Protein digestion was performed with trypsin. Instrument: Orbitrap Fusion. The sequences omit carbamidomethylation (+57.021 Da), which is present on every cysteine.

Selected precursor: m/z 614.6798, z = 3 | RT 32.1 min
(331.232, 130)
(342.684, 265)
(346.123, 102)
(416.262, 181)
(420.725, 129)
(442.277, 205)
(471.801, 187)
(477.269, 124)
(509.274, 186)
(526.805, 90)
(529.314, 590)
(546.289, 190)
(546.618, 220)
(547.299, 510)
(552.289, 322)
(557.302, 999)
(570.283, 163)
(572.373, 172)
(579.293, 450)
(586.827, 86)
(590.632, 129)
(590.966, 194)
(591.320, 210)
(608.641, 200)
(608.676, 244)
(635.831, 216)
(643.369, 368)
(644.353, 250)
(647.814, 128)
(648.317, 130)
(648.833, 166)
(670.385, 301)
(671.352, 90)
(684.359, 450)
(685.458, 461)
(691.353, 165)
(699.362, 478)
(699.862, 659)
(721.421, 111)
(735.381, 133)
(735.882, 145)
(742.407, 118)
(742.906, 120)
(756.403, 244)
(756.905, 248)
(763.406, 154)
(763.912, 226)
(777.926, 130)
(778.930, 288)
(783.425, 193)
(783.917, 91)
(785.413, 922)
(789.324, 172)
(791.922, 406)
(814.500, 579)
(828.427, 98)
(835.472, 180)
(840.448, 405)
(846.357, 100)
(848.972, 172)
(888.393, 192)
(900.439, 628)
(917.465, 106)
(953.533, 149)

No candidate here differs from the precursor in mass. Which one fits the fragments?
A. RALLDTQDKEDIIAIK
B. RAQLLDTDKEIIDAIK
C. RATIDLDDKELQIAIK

Select C (RATIDLDDKELQIAIK). Matching the b and y ions to the spectrum gives 6 for A, 3 for B and 18 for C.

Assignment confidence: high
Assignments: b5 at 557.30, b7 at 785.41, b12²⁺ at 699.86, b8 at 900.44, y9²⁺ at 529.31, y7 at 814.50, y6 at 685.46, b10²⁺ at 579.29, b14²⁺ at 791.92, y11²⁺ at 643.37, b6 at 670.39, b13²⁺ M+1 at 756.91, b13²⁺ at 756.40, precursor-H2O³⁺ at 608.68, b11²⁺ at 635.83, b4 at 442.28, y8²⁺ at 471.80, y5 at 572.37, b12-NH3²⁺ at 691.35, b10-H2O²⁺ at 570.28, y3 at 331.23, y10²⁺ at 586.83